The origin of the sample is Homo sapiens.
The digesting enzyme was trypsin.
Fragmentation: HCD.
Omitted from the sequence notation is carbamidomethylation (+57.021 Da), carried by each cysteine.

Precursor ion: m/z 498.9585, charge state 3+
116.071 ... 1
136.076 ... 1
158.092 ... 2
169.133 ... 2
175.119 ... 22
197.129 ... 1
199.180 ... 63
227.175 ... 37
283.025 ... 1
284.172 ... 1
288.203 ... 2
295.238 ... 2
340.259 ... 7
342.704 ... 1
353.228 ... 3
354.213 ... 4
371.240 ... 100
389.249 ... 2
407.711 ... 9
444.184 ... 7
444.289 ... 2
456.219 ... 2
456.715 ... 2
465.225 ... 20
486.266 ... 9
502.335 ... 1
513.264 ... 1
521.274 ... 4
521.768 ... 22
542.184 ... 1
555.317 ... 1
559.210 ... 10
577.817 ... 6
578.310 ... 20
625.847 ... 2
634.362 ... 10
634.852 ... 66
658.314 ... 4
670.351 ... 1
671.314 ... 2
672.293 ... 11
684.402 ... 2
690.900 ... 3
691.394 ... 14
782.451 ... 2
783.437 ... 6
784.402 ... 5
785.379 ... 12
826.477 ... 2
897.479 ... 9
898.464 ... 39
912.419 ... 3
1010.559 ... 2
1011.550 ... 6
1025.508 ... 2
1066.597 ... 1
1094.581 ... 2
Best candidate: LLLLLN[Deamidated]RGDDPVR
Est. probability: 0.99
Competing matches: none
Mods: deamidation on N6
Monoisotopic mass: 1493.8566 Da
Share of listed intensity explained: 73%
Protein: NCK-interacting protein with SH3 domain (NCKIPSD, Q9NZQ3)
Protein positions: 590-602
Organism: Homo sapiens
Neutral mass: 1493.854 Da
Order taken from the database: G8-D9, P11-V12
Peak identities:
116.071 ... 1 = ?
136.076 ... 1 = ?
158.092 ... 2 = y1-NH3+
169.133 ... 2 = internal-PV-CO
175.119 ... 22 = y1+
197.129 ... 1 = internal-PV
199.180 ... 63 = a2+
227.175 ... 37 = b2+
283.025 ... 1 = ?
284.172 ... 1 = ?
288.203 ... 2 = ?
295.238 ... 2 = ?
340.259 ... 7 = b3+
342.704 ... 1 = ?
353.228 ... 3 = y3-H2O+
354.213 ... 4 = y3-NH3+
371.240 ... 100 = y3+
389.249 ... 2 = ?
407.711 ... 9 = y7++
444.184 ... 7 = internal-N[Deamidated]RGD
444.289 ... 2 = ?
456.219 ... 2 = y8-H2O++
456.715 ... 2 = y8-NH3++
465.225 ... 20 = y8++
486.266 ... 9 = y4+
502.335 ... 1 = ?
513.264 ... 1 = ?
521.274 ... 4 = ?
521.768 ... 22 = y9++
542.184 ... 1 = ?
555.317 ... 1 = ?
559.210 ... 10 = ?
577.817 ... 6 = ?
578.310 ... 20 = y10++
625.847 ... 2 = y11-H2O++
634.362 ... 10 = ?
634.852 ... 66 = y11++
658.314 ... 4 = y6+
670.351 ... 1 = ?
671.314 ... 2 = ?
672.293 ... 11 = ?
684.402 ... 2 = ?
690.900 ... 3 = ?
691.394 ... 14 = y12++
782.451 ... 2 = ?
783.437 ... 6 = ?
784.402 ... 5 = ?
785.379 ... 12 = ?
826.477 ... 2 = ?
897.479 ... 9 = ?
898.464 ... 39 = ?
912.419 ... 3 = y8-NH3+
1010.559 ... 2 = ?
1011.550 ... 6 = ?
1025.508 ... 2 = y9-NH3+
1066.597 ... 1 = ?
1094.581 ... 2 = ?